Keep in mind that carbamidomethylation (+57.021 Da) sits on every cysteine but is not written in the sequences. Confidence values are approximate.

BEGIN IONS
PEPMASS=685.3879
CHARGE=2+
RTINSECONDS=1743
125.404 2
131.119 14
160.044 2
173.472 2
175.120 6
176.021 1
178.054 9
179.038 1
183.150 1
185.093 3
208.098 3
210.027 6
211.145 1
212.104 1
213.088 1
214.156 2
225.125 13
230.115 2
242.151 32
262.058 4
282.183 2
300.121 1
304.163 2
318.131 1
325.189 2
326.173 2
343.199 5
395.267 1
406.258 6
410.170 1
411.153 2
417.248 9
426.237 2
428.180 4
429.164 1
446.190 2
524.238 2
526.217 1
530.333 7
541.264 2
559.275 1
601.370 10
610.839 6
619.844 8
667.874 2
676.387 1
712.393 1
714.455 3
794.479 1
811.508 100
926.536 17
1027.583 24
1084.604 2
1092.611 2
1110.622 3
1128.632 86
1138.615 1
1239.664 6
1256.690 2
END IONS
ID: IQTTDPLAILER
Conf.: 0.99
Modifications: none
Precursor mass error: -0.0 ppm
Protein's organism: Kuenenia stuttgartiensis
Annotation:
  175.120 y1
  304.163 y2
  417.248 y3
  530.333 y4
  601.370 y5
  714.455 y6
  811.508 y7
  406.258 y7(2+)
  926.536 y8
  1027.583 y9
  1128.632 y10
  1256.690 y11
  242.151 b2
  343.199 b3
  559.275 b5
  794.479 y7-17
  1110.622 y10-18
  1239.664 y11-17
  619.844 y11-18(2+)
  225.125 b2-17
  325.189 b3-18
  326.173 b3-17
  426.237 b4-18
  541.264 b5-18
  214.156 a2
  676.387 precursor-18(2+)
  183.150 int PL-28
  185.093 int DP-28
  211.145 int PL
  212.104 int QT-18
  213.088 int DP
  230.115 int QT
  282.183 int PLA
  300.121 int TTD-18
  318.131 int TTD
  395.267 int PLAI
  446.190 int QTTD

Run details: The biological material was derived from Candidatus Kuenenia stuttgartensis. Digestion of the proteins employed trypsin. Run on Orbitrap Fusion, fragmented with HCD.